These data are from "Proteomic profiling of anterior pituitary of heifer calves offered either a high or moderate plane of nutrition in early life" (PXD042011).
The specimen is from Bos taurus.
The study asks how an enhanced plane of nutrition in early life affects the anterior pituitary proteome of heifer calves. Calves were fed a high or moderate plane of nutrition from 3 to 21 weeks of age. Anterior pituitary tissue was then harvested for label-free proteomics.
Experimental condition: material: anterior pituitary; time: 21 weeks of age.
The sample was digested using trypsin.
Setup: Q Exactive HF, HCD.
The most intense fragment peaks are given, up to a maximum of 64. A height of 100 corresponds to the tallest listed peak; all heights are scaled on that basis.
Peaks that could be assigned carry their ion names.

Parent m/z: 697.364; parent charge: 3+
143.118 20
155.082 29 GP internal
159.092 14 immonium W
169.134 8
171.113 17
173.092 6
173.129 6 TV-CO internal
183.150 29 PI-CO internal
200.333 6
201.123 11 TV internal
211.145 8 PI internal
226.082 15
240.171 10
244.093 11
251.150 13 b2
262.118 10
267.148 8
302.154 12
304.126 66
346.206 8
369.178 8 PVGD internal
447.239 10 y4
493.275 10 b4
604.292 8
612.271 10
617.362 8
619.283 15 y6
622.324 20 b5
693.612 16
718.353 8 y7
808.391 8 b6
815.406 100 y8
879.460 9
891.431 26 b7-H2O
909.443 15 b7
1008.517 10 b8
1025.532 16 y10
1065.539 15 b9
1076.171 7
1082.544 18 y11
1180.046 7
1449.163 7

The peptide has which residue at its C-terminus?
That is lysine (K).

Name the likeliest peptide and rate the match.
  HLELEWTVGPIPVGDGWGK (firm, 99%)

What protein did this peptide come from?
Lysosomal alpha-mannosidase (MAN2B1, Q29451), residues 698 to 716.

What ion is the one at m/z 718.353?
The ion y7 gives the peak at m/z 718.353; it corresponds to the last 7 residues (VGDGWGK), charge 1+.

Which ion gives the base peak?
The identity of the m/z 815.406 peak is y8: the last 8 residues (PVGDGWGK), charge 1+.